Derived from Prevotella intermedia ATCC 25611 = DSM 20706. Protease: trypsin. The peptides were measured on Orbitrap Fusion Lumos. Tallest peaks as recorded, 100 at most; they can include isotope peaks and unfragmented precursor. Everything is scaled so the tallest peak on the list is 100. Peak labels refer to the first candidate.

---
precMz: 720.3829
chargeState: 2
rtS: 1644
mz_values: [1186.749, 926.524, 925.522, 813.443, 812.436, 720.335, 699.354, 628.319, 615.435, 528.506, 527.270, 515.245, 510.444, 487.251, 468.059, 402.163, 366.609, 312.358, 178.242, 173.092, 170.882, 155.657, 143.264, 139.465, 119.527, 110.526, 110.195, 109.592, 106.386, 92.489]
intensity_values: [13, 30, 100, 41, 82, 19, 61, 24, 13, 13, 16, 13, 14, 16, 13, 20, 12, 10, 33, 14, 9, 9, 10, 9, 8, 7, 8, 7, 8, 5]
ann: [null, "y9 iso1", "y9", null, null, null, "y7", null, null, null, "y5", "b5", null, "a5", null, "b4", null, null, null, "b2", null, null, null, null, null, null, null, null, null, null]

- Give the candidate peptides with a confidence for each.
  {"TADNIIIATGSHAR": "almost certain"}